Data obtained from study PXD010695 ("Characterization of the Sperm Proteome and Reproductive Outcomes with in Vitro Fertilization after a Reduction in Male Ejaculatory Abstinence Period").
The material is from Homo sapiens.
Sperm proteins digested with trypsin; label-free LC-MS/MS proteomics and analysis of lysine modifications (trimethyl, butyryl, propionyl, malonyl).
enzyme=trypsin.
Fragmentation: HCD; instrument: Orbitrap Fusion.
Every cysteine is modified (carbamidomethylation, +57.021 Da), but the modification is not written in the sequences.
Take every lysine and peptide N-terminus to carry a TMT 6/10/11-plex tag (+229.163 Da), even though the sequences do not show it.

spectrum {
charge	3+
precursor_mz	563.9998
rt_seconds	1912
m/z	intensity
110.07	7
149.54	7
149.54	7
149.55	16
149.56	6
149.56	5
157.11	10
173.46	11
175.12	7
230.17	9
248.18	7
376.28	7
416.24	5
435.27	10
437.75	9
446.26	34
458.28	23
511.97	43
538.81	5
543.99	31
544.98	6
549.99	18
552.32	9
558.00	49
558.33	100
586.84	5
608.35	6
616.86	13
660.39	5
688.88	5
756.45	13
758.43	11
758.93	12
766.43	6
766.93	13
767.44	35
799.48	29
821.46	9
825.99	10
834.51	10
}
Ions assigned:
ion	m/z
y1 +R	175.12
y8 2+	435.27
y11 2+ +ILD[+21.9819]	616.86
b2 +ID	458.28
b5 +ILD[+21.9819]	821.46
y1-H2O	157.11
y11-NH3 2+	608.35
precursor-H2O 3+	558.00
precursor-NH3 3+	558.33
tag ion	230.17
Top candidate: IDILDSALLRPGR with a sodium ion in place of a proton (+21.982 Da) (unlocalised) 25%
Neutral mass: 1688.978 Da